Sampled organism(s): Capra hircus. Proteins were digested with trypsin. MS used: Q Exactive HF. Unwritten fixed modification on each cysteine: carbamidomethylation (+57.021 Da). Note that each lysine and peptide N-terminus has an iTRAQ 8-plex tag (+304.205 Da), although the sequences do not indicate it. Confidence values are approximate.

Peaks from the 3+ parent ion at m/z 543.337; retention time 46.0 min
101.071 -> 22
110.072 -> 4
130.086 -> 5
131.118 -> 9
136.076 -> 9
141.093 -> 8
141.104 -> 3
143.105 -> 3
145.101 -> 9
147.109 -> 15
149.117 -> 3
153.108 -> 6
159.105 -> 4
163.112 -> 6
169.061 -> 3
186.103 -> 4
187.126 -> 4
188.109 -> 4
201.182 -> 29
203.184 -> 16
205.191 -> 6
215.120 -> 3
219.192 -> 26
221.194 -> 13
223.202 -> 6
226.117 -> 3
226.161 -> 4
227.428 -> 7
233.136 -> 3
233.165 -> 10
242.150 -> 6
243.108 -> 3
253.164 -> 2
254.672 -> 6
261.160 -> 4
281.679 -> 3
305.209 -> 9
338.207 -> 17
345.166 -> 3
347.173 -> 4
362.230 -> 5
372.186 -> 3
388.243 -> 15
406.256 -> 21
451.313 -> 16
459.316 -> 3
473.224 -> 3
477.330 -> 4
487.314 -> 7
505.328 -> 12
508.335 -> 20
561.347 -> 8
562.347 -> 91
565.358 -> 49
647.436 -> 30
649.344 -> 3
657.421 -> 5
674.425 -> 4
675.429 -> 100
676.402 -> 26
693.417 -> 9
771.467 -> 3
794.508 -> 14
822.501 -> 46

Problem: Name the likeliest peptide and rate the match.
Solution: TVGLFLQGGK
Confidence: 99%

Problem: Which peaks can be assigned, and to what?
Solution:
101.071 imm Q
226.161 y1 2+
233.165 int. LF-CO
242.150 int. LQ
243.108 int. QGG
254.672 y2 2+
261.160 int. LF
305.209 tag ion
406.256 b1
451.313 y1
477.330 a2
487.314 b2-H2O
505.328 b2
508.335 y2
562.347 b3
565.358 y3
647.436 a4
657.421 b4-H2O
675.429 b4
693.417 y4
794.508 a5
822.501 b5

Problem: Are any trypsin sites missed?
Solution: Missed cleavages: none.

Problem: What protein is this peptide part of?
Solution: Glycerol-3-phosphate dehydrogenase (A0A8C2RZR2), residues 464 to 473 (other genes whose proteins hold it: 1).

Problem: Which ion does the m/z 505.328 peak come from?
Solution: m/z 505.328, ion b2, the first 2 residues (TV), charge 1+.